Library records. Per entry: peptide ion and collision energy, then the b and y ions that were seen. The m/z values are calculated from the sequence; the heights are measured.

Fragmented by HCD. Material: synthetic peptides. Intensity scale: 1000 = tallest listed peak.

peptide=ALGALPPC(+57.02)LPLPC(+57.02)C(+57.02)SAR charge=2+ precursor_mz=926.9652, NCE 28
242.150 Th / 30 (b3+), 313.187 Th / 170 (b4+), 426.271 Th / 80 (b5+), 523.324 Th / 10 (b6+)
665.807 Th / 20 (y11++), 714.333 Th / 1000 (y12++), 750.302 Th / 50 (y6+), 770.875 Th / 30 (y13++)
893.491 Th / 20 (b9+), 960.439 Th / 90 (y8+), 1073.523 Th / 20 (y9+), 1330.606 Th / 60 (y11+)
1427.659 Th / 280 (y12+)

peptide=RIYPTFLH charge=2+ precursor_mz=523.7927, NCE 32
156.077 Th / 1000 (y1+), 269.161 Th / 130 (y2+), 416.229 Th / 30 (y3+), 433.256 Th / 60 (b3+)
614.330 Th / 50 (y5+), 631.356 Th / 150 (b5+), 778.425 Th / 370 (b6+), 891.509 Th / 430 (b7+)

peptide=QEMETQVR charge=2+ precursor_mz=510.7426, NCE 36
175.119 Th / 480 (y1+), 258.108 Th / 120 (b2+), 274.187 Th / 210 (y2+), 402.246 Th / 250 (y3+)
503.294 Th / 990 (y4+), 632.336 Th / 980 (y5+), 763.377 Th / 1000 (y6+), 892.419 Th / 130 (y7+)

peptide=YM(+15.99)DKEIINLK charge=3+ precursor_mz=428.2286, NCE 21
147.113 Th / 102 (y1+), 244.166 Th / 91 (y4++), 260.197 Th / 91 (y2+), 277.618 Th / 23 (b4++)
300.708 Th / 91 (y5++), 311.106 Th / 102 (b2+), 342.139 Th / 170 (b5++), 374.240 Th / 375 (y3+)
398.681 Th / 170 (b6++), 426.133 Th / 68 (b3+), 429.276 Th / 68 (y7++), 455.223 Th / 23 (b7++)
486.790 Th / 500 (y8++), 487.324 Th / 784 (y4+), 512.244 Th / 34 (b8++), 554.228 Th / 68 (b4+)
560.308 Th / 1000 (y9++), 568.786 Th / 11 (b9++), 600.408 Th / 250 (y5+), 683.271 Th / 273 (b5+)
729.451 Th / 91 (y6+), 796.355 Th / 170 (b6+), 909.439 Th / 23 (b7+), 1023.482 Th / 23 (b8+)

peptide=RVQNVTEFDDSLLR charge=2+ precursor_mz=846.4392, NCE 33
175.119 Th / 440 (y1+), 256.177 Th / 10 (b2+), 288.203 Th / 40 (y2+), 384.235 Th / 30 (b3+)
488.319 Th / 1000 (y4+), 498.278 Th / 40 (b4+), 597.347 Th / 90 (b5+), 602.783 Th / 10 (b10++)
603.346 Th / 600 (y5+), 646.299 Th / 50 (b11++), 698.394 Th / 50 (b6+), 718.373 Th / 30 (y6+)
827.437 Th / 220 (b7+), 865.441 Th / 140 (y7+), 994.484 Th / 50 (y8+), 1089.532 Th / 440 (b9+)
1095.532 Th / 110 (y9+), 1194.600 Th / 60 (y10+), 1204.559 Th / 580 (b10+), 1291.591 Th / 130 (b11+)
1308.643 Th / 50 (y11+), 1404.675 Th / 90 (b12+), 1436.702 Th / 40 (y12+), 1517.759 Th / 70 (b13+)
1535.770 Th / 60 (y13+)

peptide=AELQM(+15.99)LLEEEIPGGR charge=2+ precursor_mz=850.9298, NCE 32
175.119 Th / 50 (y1+), 201.087 Th / 130 (b2+), 289.162 Th / 40 (y3+), 314.171 Th / 80 (b3+)
386.215 Th / 1000 (y4+), 442.230 Th / 30 (b4+), 499.299 Th / 130 (y5+), 589.265 Th / 80 (b5+)
628.341 Th / 100 (y6+), 694.348 Th / 20 (y12++), 702.349 Th / 80 (b6+), 757.384 Th / 170 (y7+)
815.433 Th / 50 (b7+), 886.427 Th / 330 (y8+), 944.476 Th / 30 (b8+), 999.511 Th / 310 (y9+)
1073.518 Th / 20 (b9+), 1112.595 Th / 210 (y10+), 1202.561 Th / 30 (b10+), 1259.630 Th / 110 (y11+)
1387.689 Th / 30 (y12+)

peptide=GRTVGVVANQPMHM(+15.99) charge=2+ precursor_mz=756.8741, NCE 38
166.053 Th / 869 (y1+), 214.130 Th / 143 (b2+), 303.112 Th / 833 (y2+), 315.178 Th / 71 (b3+)
370.724 Th / 71 (b8++), 414.246 Th / 71 (b4+), 427.746 Th / 119 (b9++), 434.153 Th / 83 (y3+)
471.267 Th / 95 (b5+), 491.775 Th / 274 (b10++), 531.205 Th / 298 (y4+), 540.301 Th / 95 (b11++)
570.336 Th / 464 (b6+), 669.404 Th / 476 (b7+), 740.441 Th / 440 (b8+), 854.484 Th / 595 (b9+)
982.543 Th / 1000 (b10+), 1079.596 Th / 71 (b11+), 1210.636 Th / 488 (b12+)

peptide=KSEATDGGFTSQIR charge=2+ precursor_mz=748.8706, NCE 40
175.119 Th / 580 (y1+), 216.134 Th / 80 (b2+), 288.203 Th / 70 (y2+), 345.177 Th / 70 (b3+)
416.262 Th / 50 (y3+), 503.294 Th / 110 (y4+), 604.341 Th / 140 (y5+), 751.410 Th / 80 (y6+)
808.431 Th / 120 (y7+), 865.453 Th / 1000 (y8+), 980.480 Th / 340 (y9+), 1081.527 Th / 360 (y10+)
1152.564 Th / 230 (y11+), 1281.607 Th / 100 (y12+), 1368.639 Th / 170 (y13+)

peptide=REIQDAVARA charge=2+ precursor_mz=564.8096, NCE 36
246.156 Th / 40 (y2+), 286.151 Th / 80 (b2+), 317.193 Th / 50 (y3+), 321.664 Th / 70 (b5++)
357.182 Th / 60 (b6++), 399.235 Th / 70 (b3+), 406.717 Th / 10 (b7++), 416.262 Th / 280 (y4+)
487.299 Th / 810 (y5+), 520.286 Th / 250 (b9++), 527.294 Th / 100 (b4+), 602.326 Th / 120 (y6+)
642.321 Th / 1000 (b5+), 713.358 Th / 550 (b6+), 730.384 Th / 140 (y7+), 812.426 Th / 290 (b7+)
843.468 Th / 250 (y8+), 883.463 Th / 230 (b8+), 972.511 Th / 180 (y9+)

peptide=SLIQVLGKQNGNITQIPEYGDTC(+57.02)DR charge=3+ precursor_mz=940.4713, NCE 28
175.119 Th / 60 (y1+), 201.123 Th / 80 (b2+), 314.207 Th / 50 (b3+), 442.266 Th / 70 (b4+)
450.177 Th / 20 (y3+), 541.334 Th / 110 (b5+), 551.224 Th / 90 (y4+), 556.719 Th / 190 (y9++)
569.833 Th / 20 (b11++), 626.854 Th / 50 (b12++), 654.419 Th / 60 (b6+), 683.396 Th / 100 (b13++)
711.440 Th / 20 (b7+), 723.273 Th / 70 (y6+), 733.920 Th / 30 (b14++), 797.949 Th / 20 (b15++)
839.535 Th / 10 (b8+), 854.491 Th / 40 (b16++), 886.336 Th / 120 (y7+), 967.594 Th / 20 (b9+)
1015.379 Th / 40 (y8+), 1081.636 Th / 20 (b10+), 1083.498 Th / 20 (y19++), 1112.431 Th / 1000 (y9+)
1138.658 Th / 10 (b11+), 1140.040 Th / 10 (y20++), 1225.515 Th / 80 (y10+), 1252.701 Th / 50 (b12+)
1353.574 Th / 40 (y11+), 1365.785 Th / 20 (b13+), 1454.622 Th / 50 (y12+), 1466.833 Th / 20 (b14+)